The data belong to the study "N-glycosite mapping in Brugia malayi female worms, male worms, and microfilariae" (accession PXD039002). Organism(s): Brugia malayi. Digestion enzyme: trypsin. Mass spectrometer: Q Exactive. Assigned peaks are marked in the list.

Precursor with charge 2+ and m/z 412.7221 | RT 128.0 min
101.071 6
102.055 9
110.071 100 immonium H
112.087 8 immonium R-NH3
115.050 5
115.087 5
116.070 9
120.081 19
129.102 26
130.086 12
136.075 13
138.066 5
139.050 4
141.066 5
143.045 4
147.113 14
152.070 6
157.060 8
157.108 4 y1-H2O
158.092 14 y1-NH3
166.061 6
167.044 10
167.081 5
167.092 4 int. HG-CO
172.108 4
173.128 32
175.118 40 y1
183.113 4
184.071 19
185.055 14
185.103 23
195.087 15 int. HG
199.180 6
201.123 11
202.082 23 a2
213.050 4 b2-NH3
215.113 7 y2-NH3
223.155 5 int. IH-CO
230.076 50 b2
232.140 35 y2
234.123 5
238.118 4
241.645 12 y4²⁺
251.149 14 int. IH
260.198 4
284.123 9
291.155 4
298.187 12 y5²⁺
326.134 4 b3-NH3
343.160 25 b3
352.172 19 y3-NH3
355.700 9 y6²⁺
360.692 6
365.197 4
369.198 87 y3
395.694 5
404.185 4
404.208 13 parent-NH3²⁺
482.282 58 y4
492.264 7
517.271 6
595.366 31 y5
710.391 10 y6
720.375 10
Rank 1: NDLIHGR
Probability correct: 0.99
Alternatives: none in contention
Chemical formula: C34H57N13O11; Calculated monoisotopic mass: 823.4300 Da; Precursor error: -0.5 ppm; Matched intensity: 63%; Bonds covered: 6 of 6; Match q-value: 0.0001; Protein: Bm8157, isoform d (Bm8157, A0A1P6CDW2); Location: 398-404; Measured neutral mass: 823.430 Da